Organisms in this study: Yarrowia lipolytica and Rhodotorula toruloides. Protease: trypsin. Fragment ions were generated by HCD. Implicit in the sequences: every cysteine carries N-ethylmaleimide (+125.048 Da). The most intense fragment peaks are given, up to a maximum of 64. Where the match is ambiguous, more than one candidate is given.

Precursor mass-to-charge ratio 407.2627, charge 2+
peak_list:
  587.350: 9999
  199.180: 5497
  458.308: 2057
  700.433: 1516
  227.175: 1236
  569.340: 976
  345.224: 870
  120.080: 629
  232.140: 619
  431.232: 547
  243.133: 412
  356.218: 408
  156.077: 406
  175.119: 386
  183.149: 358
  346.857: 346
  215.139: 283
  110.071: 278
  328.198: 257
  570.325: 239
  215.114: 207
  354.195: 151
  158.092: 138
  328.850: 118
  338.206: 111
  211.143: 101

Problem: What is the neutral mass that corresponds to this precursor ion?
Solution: 812.511 Da, which is the difference m/z − 1.00728 multiplied by 2.

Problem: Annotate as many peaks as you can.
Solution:
ion	m/z
y1	175.12
y2	232.14
y3	345.22
y4	458.31
y5	587.35
y6	700.43
b2	227.18
b3	356.22
y1-17	158.09
y2-17	215.11
y3-17	328.20
y5-18	569.34
y5-17	570.33
b3-18	338.21
a2	199.18
internal IE-28	215.14
internal IE	243.13

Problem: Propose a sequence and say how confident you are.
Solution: LIELLGR - 0.98